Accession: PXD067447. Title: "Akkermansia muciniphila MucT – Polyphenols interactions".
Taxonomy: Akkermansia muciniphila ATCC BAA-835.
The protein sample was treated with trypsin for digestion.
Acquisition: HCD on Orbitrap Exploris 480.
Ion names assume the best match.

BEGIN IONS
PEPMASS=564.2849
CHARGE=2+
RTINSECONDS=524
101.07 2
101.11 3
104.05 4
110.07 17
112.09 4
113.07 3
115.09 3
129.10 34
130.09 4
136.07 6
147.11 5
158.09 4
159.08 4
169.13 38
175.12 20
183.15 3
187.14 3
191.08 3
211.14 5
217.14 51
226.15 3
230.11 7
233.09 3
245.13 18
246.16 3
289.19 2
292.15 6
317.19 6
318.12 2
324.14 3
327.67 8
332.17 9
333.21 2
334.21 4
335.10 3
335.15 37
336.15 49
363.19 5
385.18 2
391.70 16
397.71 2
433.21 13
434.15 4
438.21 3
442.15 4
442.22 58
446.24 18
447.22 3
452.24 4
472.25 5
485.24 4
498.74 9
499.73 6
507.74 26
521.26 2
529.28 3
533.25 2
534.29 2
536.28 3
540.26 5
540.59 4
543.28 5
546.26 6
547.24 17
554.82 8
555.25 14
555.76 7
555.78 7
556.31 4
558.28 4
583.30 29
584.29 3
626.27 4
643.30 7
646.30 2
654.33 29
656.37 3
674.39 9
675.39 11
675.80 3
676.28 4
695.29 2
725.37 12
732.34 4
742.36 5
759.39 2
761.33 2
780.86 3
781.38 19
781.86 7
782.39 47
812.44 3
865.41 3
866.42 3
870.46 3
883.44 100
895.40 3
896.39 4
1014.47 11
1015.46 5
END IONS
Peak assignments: y1 (175.12), y2 (246.16), y3 (317.19), y4 (446.24), y5 (583.30), y5++ (292.15), y6 (654.33), y6++ (327.67), y7 (725.37), y7++ (363.19), y8 (782.39), y8++ (391.70), y9 (883.44), y9++ (442.22), y10 (1014.47), y10++ (507.74), b2 (245.13), y1-NH3 (158.09), y9-NH3 (866.42), y9-H2O++ (433.21), y10-H2O++ (498.74), a2 (217.14), int. TG (159.08), int. TGA (230.11), int. MT (233.09), imm(M) (104.05), imm(H) (110.07), imm(R-NH3) (112.09)
Suggested sequence: LMTGAAHEAAR [high, 99%]
Modified residues: none
Formula: C46H78N16O15S
Precursor mass error: -0.1 ppm
Bond coverage: 10 of 10
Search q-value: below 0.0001
Protein: tRNA pseudouridine synthase A (truA, B2UNB6)
Taxon: Akkermansia muciniphila
Observed mass: 1126.555 Da